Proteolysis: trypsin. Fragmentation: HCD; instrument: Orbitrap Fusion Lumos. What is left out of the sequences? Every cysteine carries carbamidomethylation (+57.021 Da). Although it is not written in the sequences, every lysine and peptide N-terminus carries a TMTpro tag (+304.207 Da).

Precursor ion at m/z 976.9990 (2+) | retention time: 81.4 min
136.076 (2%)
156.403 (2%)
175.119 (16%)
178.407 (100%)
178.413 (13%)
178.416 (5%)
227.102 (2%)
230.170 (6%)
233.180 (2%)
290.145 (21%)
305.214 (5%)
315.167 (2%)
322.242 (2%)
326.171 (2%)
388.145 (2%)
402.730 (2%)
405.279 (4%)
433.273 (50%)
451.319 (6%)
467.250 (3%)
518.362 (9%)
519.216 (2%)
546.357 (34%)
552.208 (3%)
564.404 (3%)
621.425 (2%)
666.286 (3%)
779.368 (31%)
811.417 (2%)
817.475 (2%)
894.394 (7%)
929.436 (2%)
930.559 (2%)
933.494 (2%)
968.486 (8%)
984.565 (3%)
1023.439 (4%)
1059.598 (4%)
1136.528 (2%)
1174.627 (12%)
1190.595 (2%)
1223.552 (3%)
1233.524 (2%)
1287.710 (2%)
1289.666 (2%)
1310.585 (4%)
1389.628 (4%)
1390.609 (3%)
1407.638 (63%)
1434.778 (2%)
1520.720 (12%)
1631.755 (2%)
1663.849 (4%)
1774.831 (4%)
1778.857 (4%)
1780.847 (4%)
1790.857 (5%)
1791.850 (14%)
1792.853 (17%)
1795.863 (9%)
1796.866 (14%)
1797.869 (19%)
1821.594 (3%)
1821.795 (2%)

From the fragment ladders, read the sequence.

The precursor has m/z 976.9990 and charge 2+, which gives a neutral mass of 1951.983 Da.

Stepping through the y ions from the C-terminus, beginning from water plus a proton (19.018):
y1 175.119: +156.101 = R
y2 290.145: +115.026 = D
y4 519.216: +229.071 = a gap, perhaps D + N
y5 666.286: +147.070 = F
y6 779.368: +113.082 = L/I
y7 894.394: +115.026 = D
y8 1023.439: +129.045 = E
y9 1136.528: +113.089 = L/I
y10 1223.552: +87.024 = S
y11 1310.585: +87.033 = S
y12 1407.638: +97.053 = P
y13 1520.720: +113.082 = L/I
Final y -> MH+: 432.27 = Q with the terminal +304.21

b fragments, read from the N-terminus, starting with one proton (1.007):
b1 433.273: +432.266 = Q with the terminal +304.21
b2 546.357: +113.084 = L/I
b 817.475: +271.118 = a gap, perhaps D + R
b 930.559: +113.084 = L/I
b 1059.598: +129.039 = E
b 1174.627: +115.029 = D
b 1287.710: +113.083 = L/I
b 1434.778: +147.068 = F
b 1663.849: +229.071 = a gap, perhaps D + N
Going from the last b ion to the whole peptide (MH+ minus water): 271.13 = a gap, perhaps D + R

Putting the steps together: QLPSSLEDLF<gap 229.071>DR. This is not a full sequence. Any L could be I.

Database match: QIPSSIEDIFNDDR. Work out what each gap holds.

- ND: calculated 229.070, observed 229.071
Calculated mass 1951.981 Da; observed 1951.983 Da.

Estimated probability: 99%
Assignments: 1407.638 -> y12; 433.273 -> b1; 546.357 -> b2; 779.368 -> y6; 290.145 -> y2; 175.119 -> y1; 1520.720 -> y13; 1174.627 -> b8; 518.362 -> a2; 968.486 -> precursor-17^2; 894.394 -> y7; 305.214 -> intact tag; 1389.628 -> y12-18; 1310.585 -> y11; 1023.439 -> y8; 405.279 -> a1; 1059.598 -> b7; 1663.849 -> b12; 1390.609 -> y12-17; 1223.552 -> y10; 666.286 -> y5; 1287.710 -> b9; 817.475 -> b5; 930.559 -> b6; 388.145 -> y3-17; 1434.778 -> b10; 1136.528 -> y9; 519.216 -> y4